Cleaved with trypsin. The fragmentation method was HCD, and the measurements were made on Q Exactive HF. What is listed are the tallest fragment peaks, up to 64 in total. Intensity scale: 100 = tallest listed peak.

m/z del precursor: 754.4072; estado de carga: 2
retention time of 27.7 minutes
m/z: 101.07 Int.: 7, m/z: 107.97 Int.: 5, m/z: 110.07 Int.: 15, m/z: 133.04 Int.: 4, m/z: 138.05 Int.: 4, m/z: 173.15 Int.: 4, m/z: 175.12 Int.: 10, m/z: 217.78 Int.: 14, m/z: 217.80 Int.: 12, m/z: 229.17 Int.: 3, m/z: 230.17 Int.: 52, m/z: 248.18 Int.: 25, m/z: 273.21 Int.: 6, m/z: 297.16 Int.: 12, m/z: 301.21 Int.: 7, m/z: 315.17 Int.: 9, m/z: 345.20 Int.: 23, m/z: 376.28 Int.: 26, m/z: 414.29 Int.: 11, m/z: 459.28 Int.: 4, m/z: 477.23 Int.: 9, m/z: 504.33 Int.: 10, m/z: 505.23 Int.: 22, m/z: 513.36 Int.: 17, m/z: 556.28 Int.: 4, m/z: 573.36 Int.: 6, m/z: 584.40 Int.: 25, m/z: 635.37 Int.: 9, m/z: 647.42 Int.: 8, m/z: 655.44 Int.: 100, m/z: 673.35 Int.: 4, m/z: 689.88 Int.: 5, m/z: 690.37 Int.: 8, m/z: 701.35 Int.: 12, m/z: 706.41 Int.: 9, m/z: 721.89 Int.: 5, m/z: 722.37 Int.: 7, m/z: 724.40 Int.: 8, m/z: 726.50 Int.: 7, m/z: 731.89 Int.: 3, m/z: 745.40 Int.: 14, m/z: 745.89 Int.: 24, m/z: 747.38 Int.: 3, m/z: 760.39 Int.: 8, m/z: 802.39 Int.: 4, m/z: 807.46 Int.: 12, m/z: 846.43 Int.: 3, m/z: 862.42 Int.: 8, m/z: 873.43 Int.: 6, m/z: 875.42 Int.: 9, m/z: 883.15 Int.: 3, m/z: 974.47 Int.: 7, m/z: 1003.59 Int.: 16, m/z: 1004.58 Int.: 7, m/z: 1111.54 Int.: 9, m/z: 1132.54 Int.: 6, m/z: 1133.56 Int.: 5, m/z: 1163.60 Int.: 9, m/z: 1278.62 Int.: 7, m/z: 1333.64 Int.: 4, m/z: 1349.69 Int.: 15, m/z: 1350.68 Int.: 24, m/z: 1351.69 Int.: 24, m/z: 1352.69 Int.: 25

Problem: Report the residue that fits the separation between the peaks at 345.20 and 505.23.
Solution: Observed 160.03, residue mass 160.03, matched to cysteine (C) with carbamidomethylation.

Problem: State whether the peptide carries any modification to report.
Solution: Yes, the following: a TMT 6/10/11-plex tag on the N-terminus, carbamidomethylation on C2 and a TMT 6/10/11-plex tag on K9.

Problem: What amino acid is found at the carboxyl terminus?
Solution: K, lysine.

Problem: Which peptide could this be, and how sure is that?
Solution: (tmt)-DC(cam)PVTAMQK(tmt) 99%

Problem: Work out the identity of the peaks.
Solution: 101.07 [Q immonium], 133.04 [C(cam) immonium], 230.17 [tag ion], 345.20 [b(1)], 376.28 [y(1)], 477.23 [a(2)], 504.33 [y(2)], 505.23 [b(2)], 635.37 [y(3)], 673.35 [a(4)], 701.35 [b(4)], 706.41 [y(4)], 745.40 [precursor-H2O++], 745.89 [precursor-NH3++], 802.39 [b(5)], 807.46 [y(5)], 873.43 [b(6)], 1003.59 [y(7)], 1132.54 [b(8)], 1163.60 [y(8)]

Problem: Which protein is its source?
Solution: Cyclic AMP-dependent transcription factor ATF-2 (Atf2, Q00969), residues 399 to 407.

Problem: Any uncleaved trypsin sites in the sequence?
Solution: Missed cleavages: none.